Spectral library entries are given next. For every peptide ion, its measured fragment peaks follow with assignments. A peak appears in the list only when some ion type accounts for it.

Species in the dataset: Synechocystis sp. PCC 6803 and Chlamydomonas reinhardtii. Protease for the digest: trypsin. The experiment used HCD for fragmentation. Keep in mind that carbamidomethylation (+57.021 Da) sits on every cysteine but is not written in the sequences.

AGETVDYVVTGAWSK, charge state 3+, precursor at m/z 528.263
129.066 34 b_2
136.076 54 imm(Y)
147.113 13 y_1
159.092 39 imm(W)
215.103 12 internal VD
234.145 30 y_2
329.182 16 internal VTGA
420.224 22 y_3
548.283 52 y_5
573.248 18 b_6
649.329 100 y_6
718.302 24 b_7-H2O
736.310 19 b_7
748.399 65 y_7
Probability: 0.99

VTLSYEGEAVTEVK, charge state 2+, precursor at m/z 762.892
136.076 33 imm(Y)
173.128 30 a_2
183.112 23 b_2-H2O
201.123 48 b_2
296.197 37 b_3-H2O
476.270 34 y_4
575.339 22 y_5
832.440 74 y_8
961.483 63 y_9
1124.544 41 y_10
1211.580 100 y_11
1324.654 21 y_12
Probability: 0.99